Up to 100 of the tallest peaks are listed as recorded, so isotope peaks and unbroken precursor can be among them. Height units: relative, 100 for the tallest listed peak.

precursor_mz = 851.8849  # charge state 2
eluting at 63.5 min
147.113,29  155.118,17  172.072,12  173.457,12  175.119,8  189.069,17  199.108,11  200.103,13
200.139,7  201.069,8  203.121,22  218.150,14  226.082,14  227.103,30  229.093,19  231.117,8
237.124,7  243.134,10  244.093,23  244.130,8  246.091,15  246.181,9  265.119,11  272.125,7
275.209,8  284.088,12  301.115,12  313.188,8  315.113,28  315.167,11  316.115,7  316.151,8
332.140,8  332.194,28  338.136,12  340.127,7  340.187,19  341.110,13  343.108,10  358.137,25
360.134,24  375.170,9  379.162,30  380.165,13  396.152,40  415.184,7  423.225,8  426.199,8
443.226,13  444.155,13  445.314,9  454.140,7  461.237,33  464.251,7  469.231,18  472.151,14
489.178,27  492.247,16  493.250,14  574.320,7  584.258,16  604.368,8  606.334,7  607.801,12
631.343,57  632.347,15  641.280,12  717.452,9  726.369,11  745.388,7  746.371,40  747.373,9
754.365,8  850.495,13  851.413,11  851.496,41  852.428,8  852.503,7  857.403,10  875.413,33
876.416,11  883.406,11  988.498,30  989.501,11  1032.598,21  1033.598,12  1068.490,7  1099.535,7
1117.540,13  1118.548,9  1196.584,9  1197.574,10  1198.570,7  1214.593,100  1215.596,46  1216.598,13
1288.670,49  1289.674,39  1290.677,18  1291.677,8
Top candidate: MGGNEPELEDGIENAK (99%)
Chemical formula: C69H111N19O29S
Calculated monoisotopic mass: 1701.7516 Da
Mass error: +2.2 ppm
Cleavages seen: 14 of 15
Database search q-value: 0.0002
Source protein: Putative NADH oxidase (HMPREF0397_0612, D5RBM7)
Location: 196-211
Marked peaks: y11 at 1214.593, y6 at 631.343, y11 iso1 at 1215.596, y7 at 746.371, y8 at 875.413, y4 at 461.237, y9 at 988.498, int(EP) at 227.103, y1 at 147.113, y3 at 332.194, b5 at 489.178, int(GGNE) at 358.137, b4 at 360.134, int(NE) at 244.093, int(GGN) at 229.093, int(PEL) at 340.187, int(EPEL) at 469.231, b2 at 189.069, int(PELED) at 584.258, y6 iso1 at 632.347, b3 at 246.091, y2 at 218.150, int(NE-H2O) at 226.082, b5-NH3 at 472.151, y10 at 1117.540, y11 iso2 at 1216.598, y4-H2O at 443.226, y11²⁺ at 607.801, int(GNE) at 301.115, int(PELEDG) at 641.280, int(GN) at 172.072, y3-NH3 at 315.167, y8 iso1 at 876.416, int(EP-CO) at 199.108, y9 iso1 at 989.501, b4-NH3 at 343.108, int(EL) at 243.134, y8-H2O at 857.403, y11-NH3 at 1197.574, y7 iso1 at 747.373, y11-H2O at 1196.584, y10 iso1 at 1118.548, a4 at 332.140, int(LEDG) at 415.184, y5 at 574.320, y2-H2O at 200.139, y11-NH3 iso1 at 1198.570, y10-H2O at 1099.535

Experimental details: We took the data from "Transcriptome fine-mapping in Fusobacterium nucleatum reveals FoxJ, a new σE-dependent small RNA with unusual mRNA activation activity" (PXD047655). The sample under study is from Fusobacterium nucleatum subsp. nucleatum ATCC 23726. The sample: strain: ATCC 23726; material: cells; genome: NZ_CP028109.1. The peptides result from digestion with trypsin. Fragmentation by HCD; spectra measured on Orbitrap Fusion.